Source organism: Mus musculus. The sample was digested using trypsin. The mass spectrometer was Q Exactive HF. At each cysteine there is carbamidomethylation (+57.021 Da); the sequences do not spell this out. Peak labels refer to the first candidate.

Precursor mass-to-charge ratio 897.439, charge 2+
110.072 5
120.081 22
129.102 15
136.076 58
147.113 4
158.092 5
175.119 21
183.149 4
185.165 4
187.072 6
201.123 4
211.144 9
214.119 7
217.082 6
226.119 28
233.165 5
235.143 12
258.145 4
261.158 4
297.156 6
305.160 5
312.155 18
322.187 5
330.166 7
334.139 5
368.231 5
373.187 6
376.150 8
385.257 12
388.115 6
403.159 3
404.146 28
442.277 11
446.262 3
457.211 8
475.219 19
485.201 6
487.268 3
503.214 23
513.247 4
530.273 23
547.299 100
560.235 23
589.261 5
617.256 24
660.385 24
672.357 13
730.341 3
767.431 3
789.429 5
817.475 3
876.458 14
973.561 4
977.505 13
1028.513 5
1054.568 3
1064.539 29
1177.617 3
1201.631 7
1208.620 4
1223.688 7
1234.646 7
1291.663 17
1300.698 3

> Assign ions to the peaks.
y1 +R	175.119
y2 +F	322.187
y4 +PQ	547.299
y5 +I	660.385
y6 +E	789.429
y7 +S	876.458
y8 +T	977.505
y9 +S	1064.539
y10 +L	1177.617
y11 +G	1234.646
y12 +G	1291.663
b3 +[-17.0265]-QEY	404.146
b4 +V	503.214
b5 +G	560.235
b6 +G	617.256
b7 +L	730.341
y1-NH3	158.092
y2-NH3	305.160
y4-NH3	530.273
b4-H2O	485.201
a3	376.150
a4	475.219
a6	589.261
int(IP-CO)	183.149
int(LS)	201.123
int(IP)	211.144
int(VGG)	214.119
int(SE)	217.082
int(PQ)	226.119
int(GLS)	258.145
int(SEI-H2O)	312.155
int(SEI)	330.166
int(PQF)	373.187
imm F	120.081
imm Y	136.076

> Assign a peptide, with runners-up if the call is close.
[-17.0265]-QEYVGGLSTSEIPQFR
Match probability: 0.99